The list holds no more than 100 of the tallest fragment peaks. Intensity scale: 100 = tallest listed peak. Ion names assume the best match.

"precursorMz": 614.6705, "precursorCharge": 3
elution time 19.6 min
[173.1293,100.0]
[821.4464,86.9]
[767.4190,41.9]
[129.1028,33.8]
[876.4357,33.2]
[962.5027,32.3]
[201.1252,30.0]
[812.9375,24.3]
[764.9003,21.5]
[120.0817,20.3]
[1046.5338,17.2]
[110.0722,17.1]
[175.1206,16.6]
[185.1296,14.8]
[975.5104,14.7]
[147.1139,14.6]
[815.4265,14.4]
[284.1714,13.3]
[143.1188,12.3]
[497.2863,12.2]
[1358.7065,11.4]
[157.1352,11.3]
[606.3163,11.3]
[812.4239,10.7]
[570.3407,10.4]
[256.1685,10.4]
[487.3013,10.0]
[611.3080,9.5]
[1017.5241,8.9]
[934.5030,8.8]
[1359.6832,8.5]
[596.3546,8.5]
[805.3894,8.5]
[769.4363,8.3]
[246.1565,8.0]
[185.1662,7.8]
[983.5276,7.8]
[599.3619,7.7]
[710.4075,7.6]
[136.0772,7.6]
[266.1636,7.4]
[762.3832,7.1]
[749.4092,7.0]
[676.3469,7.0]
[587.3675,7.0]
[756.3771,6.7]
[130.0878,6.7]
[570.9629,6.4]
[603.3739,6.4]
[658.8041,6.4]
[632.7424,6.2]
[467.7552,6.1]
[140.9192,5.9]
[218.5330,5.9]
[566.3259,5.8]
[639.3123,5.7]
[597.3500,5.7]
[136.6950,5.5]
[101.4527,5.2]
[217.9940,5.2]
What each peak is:
imm. H: 110.07
imm. F: 120.08
y1-H2O: 129.10
y1-NH3: 130.09
y1: 147.11
a2: 173.13
b2: 201.13
y2-H2O: 266.16
y2: 284.17
y4: 497.29
y5: 596.35
y6: 710.41
y13-NH3 2+: 756.38
y13 2+: 764.90
y7: 767.42
y14-NH3 2+: 812.94
b7: 815.43
y14 2+: 821.45
a8: 934.50
b8: 962.50
Candidates, best first:
1. TVLSREEFIGNVNVHK - firm, 99%
Modified residues: none | Molecular formula: C81H132N24O25 | Precursor mass error: +5.5 ppm | Intensity explained: 58% | Bond coverage: 10 of 15 | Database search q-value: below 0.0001 | Protein match: Pyrimidine-nucleoside phosphorylase (DEACI_1291, A0A8S0W2D9) | Residues: 132-147 | Taxon: Acididesulfobacillus acetoxydans | Order taken from the database: T1-V2, S4-E7, N13-V14

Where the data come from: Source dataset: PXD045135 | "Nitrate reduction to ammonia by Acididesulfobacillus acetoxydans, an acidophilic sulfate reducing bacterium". Organism of origin: Acididesulfobacillus acetoxydans. The sample: strain: DSM 29876; material: cells; medium: anoxic basal medium with glycerol and yeast extract; time: mid-exponential phase; treatment: nitrate as electron acceptor (20 mM nitrate). Digestion enzyme: trypsin. Spectra were acquired by HCD fragmentation; the instrument was Orbitrap Exploris 480.